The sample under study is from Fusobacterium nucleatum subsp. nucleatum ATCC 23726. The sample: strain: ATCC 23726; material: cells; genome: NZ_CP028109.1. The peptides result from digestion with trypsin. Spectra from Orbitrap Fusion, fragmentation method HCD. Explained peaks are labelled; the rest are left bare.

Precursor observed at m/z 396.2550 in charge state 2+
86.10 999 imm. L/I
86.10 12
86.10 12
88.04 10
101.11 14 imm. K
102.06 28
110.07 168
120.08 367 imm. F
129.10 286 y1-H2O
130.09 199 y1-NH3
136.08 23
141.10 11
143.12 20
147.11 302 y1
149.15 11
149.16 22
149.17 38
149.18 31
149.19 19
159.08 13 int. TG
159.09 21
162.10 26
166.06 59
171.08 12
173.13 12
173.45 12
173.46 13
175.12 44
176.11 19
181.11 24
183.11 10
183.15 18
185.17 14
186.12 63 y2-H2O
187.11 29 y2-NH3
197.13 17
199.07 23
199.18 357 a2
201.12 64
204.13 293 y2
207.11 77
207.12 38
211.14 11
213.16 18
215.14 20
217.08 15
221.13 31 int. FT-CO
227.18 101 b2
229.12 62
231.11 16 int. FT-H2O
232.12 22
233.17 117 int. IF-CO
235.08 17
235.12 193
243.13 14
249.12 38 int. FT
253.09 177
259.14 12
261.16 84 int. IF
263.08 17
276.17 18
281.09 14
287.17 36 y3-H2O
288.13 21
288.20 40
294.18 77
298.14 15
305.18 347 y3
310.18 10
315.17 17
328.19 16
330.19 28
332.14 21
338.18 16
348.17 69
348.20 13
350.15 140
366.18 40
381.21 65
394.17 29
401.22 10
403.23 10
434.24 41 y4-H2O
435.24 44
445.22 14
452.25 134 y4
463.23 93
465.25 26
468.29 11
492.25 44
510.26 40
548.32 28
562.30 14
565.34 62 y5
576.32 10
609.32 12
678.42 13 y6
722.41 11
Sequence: IIIFTGK
Certainty: high, 95%
Mods: none | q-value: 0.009 | Source protein: arsenite-transporting ATPase (HMPREF0397_1651, D5REL6) | Organism: Fusobacterium nucleatum | Order taken from the database: none
Likely also present: LPHDLVESFK, 3+, precursor 395.55. Ions: b2 211.14, y2 294.18, b3 348.20, y3 381.21, b4 463.23, y4 510.26, b5 576.32, y5 609.32, y6 722.41